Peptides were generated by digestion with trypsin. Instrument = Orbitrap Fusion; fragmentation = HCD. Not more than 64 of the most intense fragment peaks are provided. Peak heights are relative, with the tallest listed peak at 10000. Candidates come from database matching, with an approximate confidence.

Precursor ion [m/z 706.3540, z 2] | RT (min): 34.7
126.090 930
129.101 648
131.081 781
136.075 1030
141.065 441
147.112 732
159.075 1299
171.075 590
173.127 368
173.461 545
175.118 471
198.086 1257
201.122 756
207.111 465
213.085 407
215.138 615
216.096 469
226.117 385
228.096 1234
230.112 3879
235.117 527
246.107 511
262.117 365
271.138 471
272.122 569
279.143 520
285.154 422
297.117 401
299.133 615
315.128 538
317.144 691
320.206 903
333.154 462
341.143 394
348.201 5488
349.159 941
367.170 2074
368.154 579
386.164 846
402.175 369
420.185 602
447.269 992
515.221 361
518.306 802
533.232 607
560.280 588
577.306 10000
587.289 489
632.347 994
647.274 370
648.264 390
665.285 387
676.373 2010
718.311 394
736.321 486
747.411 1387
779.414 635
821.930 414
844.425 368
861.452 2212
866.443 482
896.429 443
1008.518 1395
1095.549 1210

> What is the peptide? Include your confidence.
ASGTSFNAVPLHPN
Conf.: 99%

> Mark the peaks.
a2 (131.08); b2-H2O (141.07); b2 (159.08); b3-H2O (198.09); y2-NH3 (213.09); b3 (216.10); int(SGT-H2O) (228.10); y2 (230.11); int(HP) (235.12); int(SGT) (246.11); int(FN) (262.12); int(NAV) (285.15); b4-H2O (299.13); b4 (317.14); int(FNA) (333.15); int(PLH) (348.20); y3-H2O (349.16); y3 (367.17); b5-H2O (386.16); int(SFNA) (420.19); int(VPLH) (447.27); b6-H2O (533.23); y5-NH3 (560.28); y5 (577.31); b7-H2O (647.27); b7-NH3 (648.26); b7 (665.29); y6 (676.37); b8-H2O (718.31); b8 (736.32); y7 (747.41); y8-NH3 (844.43); y8 (861.45); y9 (1008.52); y10 (1095.55)

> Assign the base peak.
Assignment for m/z 577.306: y5, i.e. the last 5 residues (PLHPN), charge 1+.